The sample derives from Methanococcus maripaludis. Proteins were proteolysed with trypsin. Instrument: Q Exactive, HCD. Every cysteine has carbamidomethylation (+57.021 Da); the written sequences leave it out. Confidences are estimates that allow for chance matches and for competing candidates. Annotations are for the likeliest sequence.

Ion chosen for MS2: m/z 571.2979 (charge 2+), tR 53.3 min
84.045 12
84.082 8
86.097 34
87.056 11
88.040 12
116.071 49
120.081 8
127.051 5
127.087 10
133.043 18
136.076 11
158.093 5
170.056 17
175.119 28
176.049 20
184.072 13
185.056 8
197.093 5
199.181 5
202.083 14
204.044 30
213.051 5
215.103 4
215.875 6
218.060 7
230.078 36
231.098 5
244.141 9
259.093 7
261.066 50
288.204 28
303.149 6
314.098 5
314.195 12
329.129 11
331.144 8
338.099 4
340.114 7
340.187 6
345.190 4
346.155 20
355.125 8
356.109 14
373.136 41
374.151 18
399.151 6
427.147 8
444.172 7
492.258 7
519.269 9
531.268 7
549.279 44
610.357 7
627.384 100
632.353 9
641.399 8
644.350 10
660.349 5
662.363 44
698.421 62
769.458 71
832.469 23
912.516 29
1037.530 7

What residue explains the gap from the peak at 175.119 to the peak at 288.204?
The spacing comes out at 113.085. That corresponds to leucine or isoleucine (L/I), residue mass 113.084.

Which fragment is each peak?
* 175.12 = y_1 +R
* 288.20 = y_2 +L
* 627.38 = y_5 +PLE
* 314.20 = y_5²⁺
* 698.42 = y_6 +A
* 769.46 = y_7 +A
* 912.52 = y_8 +E[+14.0157]
* 230.08 = b_2 +ND
* 373.14 = b_3 +E[+14.0157]
* 444.17 = b_4 +A
* 158.09 = y_1-NH3
* 610.36 = y_5-NH3
* 213.05 = b_2-NH3
* 355.13 = b_3-H2O
* 356.11 = b_3-NH3
* 427.15 = b_4-NH3
* 87.06 = a_1
* 202.08 = a_2
* 197.09 = internal-E[+14.0157]A-H2O
* 215.10 = internal-E[+14.0157]A
* 231.10 = internal-DE[+14.0157]-CO
* 259.09 = internal-DE[+14.0157]
* 340.19 = internal-PLE
* 84.05 = imm E-H2O
* 86.10 = imm L/I
* 88.04 = imm D

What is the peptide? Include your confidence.
NDE[+14.0157]AAPLELR
Chance of being right: 0.90

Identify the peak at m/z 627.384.
Peak m/z 627.384 -> y_5: the last 5 residues (PLELR), charge 1+.

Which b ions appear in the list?
b2, b3 and b4.

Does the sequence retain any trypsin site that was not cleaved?
Missed cleavages: none.